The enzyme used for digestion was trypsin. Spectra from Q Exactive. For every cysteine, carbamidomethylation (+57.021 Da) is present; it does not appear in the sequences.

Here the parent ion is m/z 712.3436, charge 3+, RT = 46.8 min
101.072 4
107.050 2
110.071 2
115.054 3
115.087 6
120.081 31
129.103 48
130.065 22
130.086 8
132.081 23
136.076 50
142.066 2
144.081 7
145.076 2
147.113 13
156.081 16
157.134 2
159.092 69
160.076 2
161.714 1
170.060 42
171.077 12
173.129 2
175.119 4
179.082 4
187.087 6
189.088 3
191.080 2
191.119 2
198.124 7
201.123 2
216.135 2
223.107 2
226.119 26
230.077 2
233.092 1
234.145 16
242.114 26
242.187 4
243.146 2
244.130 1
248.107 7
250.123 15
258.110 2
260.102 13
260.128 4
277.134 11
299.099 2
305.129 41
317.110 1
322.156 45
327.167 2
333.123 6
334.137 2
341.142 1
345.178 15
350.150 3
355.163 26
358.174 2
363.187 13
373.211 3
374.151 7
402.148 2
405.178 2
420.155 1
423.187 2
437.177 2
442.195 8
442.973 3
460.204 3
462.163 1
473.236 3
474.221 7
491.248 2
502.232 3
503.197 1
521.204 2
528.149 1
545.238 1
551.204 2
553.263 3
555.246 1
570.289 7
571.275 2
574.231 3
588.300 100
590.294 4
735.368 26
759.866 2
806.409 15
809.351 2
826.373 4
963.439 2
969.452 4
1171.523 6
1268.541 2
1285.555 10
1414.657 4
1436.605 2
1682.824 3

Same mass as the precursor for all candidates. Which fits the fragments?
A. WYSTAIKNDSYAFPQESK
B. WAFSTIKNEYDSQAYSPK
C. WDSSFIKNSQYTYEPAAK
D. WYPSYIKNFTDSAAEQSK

A: WYSTAIKNDSYAFPQESK. Count of matched b and y ions: 12 for A, 1 for B, 1 for C and 4 for D.

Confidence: very strong
Peak assignments: 147.113 y1, 234.145 y2, 363.187 y3, 491.248 y4, 588.300 y5, 735.368 y6, 806.409 y7, 969.452 y8, 1171.523 y10, 1285.555 y11, 350.150 b2, 437.177 b3, 129.103 y1-H2O, 130.086 y1-NH3, 216.135 y2-H2O, 345.178 y3-H2O, 473.236 y4-H2O, 474.221 y4-NH3, 570.289 y5-H2O, 571.275 y5-NH3, 1268.541 y11-NH3, 322.156 a2, 171.077 internal-ST-H2O, 189.088 internal-ST, 198.124 internal-PQ-CO, 226.119 internal-PQ, 230.077 internal-ND, 242.187 internal-IK, 243.146 internal-KN, 258.110 internal-QE, 299.099 internal-NDS-H2O, 317.110 internal-NDS, 355.163 internal-PQE, 358.174 internal-KND, 373.211 internal-STAI, 423.187 internal-YSTA, 442.195 internal-PQES, 502.232 internal-FPQE, 101.072 Imm-Q, 120.081 Imm-F, 136.076 Imm-Y, 159.092 Imm-W